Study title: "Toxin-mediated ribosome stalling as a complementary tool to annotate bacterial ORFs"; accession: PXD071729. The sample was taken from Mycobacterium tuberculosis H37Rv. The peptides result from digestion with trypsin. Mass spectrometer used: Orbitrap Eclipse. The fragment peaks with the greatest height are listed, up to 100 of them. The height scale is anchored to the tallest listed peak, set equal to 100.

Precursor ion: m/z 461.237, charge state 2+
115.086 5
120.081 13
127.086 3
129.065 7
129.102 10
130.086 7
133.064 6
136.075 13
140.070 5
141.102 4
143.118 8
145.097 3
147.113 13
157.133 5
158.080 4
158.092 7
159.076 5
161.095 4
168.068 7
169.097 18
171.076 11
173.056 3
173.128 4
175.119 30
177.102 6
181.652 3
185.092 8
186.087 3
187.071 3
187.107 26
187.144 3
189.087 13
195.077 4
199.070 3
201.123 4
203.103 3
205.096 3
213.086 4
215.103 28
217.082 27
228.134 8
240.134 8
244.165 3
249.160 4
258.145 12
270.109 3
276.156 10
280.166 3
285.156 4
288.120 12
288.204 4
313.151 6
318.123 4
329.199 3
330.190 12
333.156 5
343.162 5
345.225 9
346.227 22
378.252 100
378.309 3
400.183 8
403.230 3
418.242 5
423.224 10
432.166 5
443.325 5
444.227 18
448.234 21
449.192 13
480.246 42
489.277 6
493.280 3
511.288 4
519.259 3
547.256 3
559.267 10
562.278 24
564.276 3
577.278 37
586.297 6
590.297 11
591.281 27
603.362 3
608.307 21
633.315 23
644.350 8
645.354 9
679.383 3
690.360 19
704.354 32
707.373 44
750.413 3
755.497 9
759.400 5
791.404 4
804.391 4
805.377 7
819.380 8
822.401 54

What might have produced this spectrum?
VDVQGFEK (prob. 99%)

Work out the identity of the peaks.
120.08 is imm. F, 129.10 is y1-H2O, 130.09 is y1-NH3, 147.11 is y1, 187.11 is a2, 215.10 is b2, 258.15 is y2-H2O, 276.16 is y2, 285.16 is internal VQG, 333.16 is internal QGF, 343.16 is internal DVQ, 400.18 is internal DVQG, 423.22 is y3, 480.25 is y4, 590.30 is y5-H2O, 591.28 is y5-NH3, 608.31 is y5, 707.37 is y6, 804.39 is y7-H2O, 805.38 is y7-NH3, 822.40 is y7
Looks chimeric with: APAATVPAAAAAAATR, 3+, precursor 460.92. Ions: 169.10 is b2, 175.12 is y1, 240.13 is b3, 418.24 is y4, 489.28 is y5, 511.29 is b6, 679.38 is b8, 750.41 is b9